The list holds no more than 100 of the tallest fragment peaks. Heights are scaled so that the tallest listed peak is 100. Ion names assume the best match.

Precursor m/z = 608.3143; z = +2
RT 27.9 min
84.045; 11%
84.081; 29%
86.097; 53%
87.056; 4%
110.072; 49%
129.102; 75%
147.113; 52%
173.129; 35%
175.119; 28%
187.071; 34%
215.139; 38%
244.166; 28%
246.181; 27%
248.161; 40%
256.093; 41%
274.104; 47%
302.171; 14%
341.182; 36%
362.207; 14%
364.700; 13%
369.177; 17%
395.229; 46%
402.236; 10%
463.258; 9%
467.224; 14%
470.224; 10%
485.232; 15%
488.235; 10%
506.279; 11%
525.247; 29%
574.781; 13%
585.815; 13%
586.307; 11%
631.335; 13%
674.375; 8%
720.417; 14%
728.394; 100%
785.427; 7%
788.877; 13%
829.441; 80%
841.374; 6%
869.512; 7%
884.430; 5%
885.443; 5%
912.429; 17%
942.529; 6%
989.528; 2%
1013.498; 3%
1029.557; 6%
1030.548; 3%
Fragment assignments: 84.045 is immonium Q-NH3, 84.081 is immonium K-NH3, 86.097 is immonium L/I, 129.102 is y1-H2O, 147.113 is y1, 187.071 is b2, 215.139 is int(IT), 244.166 is y2, 256.093 is b3-H2O, 274.104 is b3, 302.171 is int(SIT), 364.700 is y7++, 369.177 is b4-H2O, 402.236 is y4, 463.258 is y9-NH3++, 470.224 is b5-H2O, 485.232 is int(PTQSA), 488.235 is b5, 506.279 is y10-H2O++, 631.335 is y6, 728.394 is y7, 829.441 is y8, 942.529 is y9, 1029.557 is y10
Match: ADSITPTQSAPK
Estimated probability: 0.99
Modified residues: none
Precursor error: -0.2 ppm
Bond coverage: 8 of 11
Protein: Msx2-interacting protein (Spen, Q62504)
Position in protein: 2833-2844
Organism: Mus musculus
Observed mass: 1214.614 Da

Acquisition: Material from Mus musculus was analysed. Experimental condition: material: nuclear extract; extract: GFP-trap immunoprecipitate. Proteolysis was carried out with trypsin. The instrument in this experiment was Q Exactive HF-X; ions were fragmented by HCD.